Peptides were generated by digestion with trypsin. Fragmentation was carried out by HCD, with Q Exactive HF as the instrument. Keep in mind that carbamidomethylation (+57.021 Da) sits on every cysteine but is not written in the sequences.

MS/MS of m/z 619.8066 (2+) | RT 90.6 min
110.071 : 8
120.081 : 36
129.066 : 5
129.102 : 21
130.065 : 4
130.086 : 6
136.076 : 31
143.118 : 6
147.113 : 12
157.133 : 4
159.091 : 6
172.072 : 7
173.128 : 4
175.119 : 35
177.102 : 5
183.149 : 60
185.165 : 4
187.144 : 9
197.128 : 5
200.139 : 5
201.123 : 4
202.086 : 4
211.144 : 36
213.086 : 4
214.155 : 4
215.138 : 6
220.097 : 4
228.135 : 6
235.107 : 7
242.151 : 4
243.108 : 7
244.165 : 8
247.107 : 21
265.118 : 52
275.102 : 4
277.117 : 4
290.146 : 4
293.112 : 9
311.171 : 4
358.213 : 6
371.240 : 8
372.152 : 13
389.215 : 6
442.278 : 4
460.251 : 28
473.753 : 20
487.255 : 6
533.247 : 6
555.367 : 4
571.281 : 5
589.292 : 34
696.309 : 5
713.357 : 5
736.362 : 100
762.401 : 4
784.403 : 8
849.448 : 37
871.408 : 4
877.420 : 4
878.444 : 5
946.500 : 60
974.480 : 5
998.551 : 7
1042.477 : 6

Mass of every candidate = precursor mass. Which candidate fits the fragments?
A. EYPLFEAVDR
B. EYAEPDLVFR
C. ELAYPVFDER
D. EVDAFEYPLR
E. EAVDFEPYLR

A. Compare the matched b and y ions: 10 for A, 4 for B, 1 for C, 1 for D and 1 for E.

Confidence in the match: very strong
Peak labels:
- 736.36: y6
- 946.50: y8
- 183.15: int PL-CO
- 265.12: a2
- 849.45: y7
- 120.08: F immonium
- 211.14: int PL
- 175.12: y1
- 589.29: y5
- 136.08: Y immonium
- 460.25: y4
- 473.75: y8^2
- 372.15: b3-H2O
- 293.11: b2
- 358.21: int PLF
- 487.26: int PLFE
- 389.22: y3
- 571.28: y5-H2O
- 275.10: b2-H2O
- 277.12: int FE
- 290.15: y2